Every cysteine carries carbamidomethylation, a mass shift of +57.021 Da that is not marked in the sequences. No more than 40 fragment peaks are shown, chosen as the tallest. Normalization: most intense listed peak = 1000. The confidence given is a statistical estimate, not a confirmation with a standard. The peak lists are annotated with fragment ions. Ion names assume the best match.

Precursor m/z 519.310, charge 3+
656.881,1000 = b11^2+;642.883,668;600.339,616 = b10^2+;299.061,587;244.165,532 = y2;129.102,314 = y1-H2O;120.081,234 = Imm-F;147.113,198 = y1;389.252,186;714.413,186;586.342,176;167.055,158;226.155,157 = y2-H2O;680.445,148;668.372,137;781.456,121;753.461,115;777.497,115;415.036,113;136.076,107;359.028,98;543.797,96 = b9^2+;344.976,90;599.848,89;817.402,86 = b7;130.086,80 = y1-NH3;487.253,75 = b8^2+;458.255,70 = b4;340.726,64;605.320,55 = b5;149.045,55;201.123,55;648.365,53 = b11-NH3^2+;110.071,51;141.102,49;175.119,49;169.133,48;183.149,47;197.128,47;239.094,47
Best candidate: RLMGFPDRLLLPK
Assignment confidence: 0.99
Monoisotopic mass: 1554.9068 Da
Intensity explained: 50%
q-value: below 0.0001
Species: Nasonia vitripennis
Measured neutral mass: 1554.908 Da
Order not fixed by the main ion series: R1-G4, P6-D7

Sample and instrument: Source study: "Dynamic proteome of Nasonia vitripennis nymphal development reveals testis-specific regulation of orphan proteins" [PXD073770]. This sample is of Nasonia vitripennis origin. Digestion was done with trypsin. Mass spectrometer: Q Exactive HF.